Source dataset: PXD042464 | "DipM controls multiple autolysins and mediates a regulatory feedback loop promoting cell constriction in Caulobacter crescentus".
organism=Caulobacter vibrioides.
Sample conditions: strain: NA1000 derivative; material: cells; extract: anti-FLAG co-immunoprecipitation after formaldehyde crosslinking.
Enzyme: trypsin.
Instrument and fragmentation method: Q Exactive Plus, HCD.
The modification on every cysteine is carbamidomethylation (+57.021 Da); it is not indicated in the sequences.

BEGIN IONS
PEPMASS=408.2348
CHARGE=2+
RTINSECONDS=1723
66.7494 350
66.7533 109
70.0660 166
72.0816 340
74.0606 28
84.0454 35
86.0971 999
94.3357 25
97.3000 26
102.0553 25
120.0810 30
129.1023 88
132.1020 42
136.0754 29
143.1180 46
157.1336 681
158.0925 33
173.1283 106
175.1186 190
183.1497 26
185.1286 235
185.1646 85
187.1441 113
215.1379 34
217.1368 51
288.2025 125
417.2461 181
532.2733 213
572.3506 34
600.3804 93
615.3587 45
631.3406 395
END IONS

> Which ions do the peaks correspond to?
72.0816 [imm. V] | 84.0454 [imm. E-H2O] | 86.0971 [imm. L/I] | 102.0553 [imm. E] | 157.1336 [a2] | 158.0925 [y1-NH3] | 175.1186 [y1] | 185.1286 [b2] | 288.2025 [y2] | 417.2461 [y3] | 532.2733 [y4] | 631.3406 [y5]

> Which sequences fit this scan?
ALVDELR
Confidence: 99%
Close rivals: none in contention

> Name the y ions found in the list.
y1, y2, y3, y4 and y5.

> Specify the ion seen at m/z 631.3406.
The ion y5 gives the peak at m/z 631.3406; it corresponds to the last 5 residues (VDELR), charge 1+.